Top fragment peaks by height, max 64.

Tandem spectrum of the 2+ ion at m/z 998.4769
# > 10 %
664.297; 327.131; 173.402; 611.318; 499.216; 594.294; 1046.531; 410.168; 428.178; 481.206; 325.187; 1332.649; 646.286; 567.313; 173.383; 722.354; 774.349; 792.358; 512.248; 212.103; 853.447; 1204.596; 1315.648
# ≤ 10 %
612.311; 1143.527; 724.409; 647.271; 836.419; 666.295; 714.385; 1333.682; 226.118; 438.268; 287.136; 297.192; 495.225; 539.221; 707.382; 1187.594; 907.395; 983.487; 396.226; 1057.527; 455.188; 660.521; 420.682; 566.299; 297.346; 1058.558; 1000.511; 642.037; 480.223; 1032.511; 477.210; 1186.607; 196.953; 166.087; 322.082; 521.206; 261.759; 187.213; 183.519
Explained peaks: y6 at 664.297, internal-PND at 327.131, b7 at 611.318, internal-PNDTA at 499.216, b7-NH3 at 594.294, internal-PNDT at 428.178, internal-PGAV at 325.187, b13 at 1332.649, y6-H2O at 646.286, internal-PGAVLE at 567.313, y7-H2O at 774.349, y7 at 792.358, b6 at 512.248, internal-NP at 212.103, b9 at 853.447, b12 at 1204.596, b13-NH3 at 1315.648, y10 at 1143.527, b8 at 724.409, y6-NH3 at 647.271, b9-NH3 at 836.419, internal-QP at 226.118, b3 at 287.136, b6-NH3 at 495.225, b8-NH3 at 707.382, b12-NH3 at 1187.594, b10-NH3 at 983.487, b11 at 1057.527, internal-QPND at 455.188, b10 at 1000.511, internal-FGFQ at 480.223, b12-H2O at 1186.607, y1 at 166.087
Peptide candidates: {"ATNPGAVLEFGFQPNDTAF": "99%"}
Monoisotopic mass: 1994.9374 Da
Precursor error: +0.9 ppm
Share of listed intensity explained: 66%
Cleavages seen: 10 of 18
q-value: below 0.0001
Protein match: Leucine-specific-binding protein (livK, A0A0D8FQH3)
Observed mass: 1994.939 Da
Specificity: one end was not made by the enzyme

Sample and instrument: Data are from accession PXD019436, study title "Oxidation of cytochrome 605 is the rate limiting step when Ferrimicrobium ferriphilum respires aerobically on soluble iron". The sample was taken from Ferrimicrobium acidiphilum DSM 19497. Experimental condition: run type: fraction series; strain: DSM 19497; material: cells; fraction: basic reverse phase fraction 11. Peptides were generated by digestion with trypsin. Peptides were fragmented with HCD and the spectra were recorded on Orbitrap Fusion.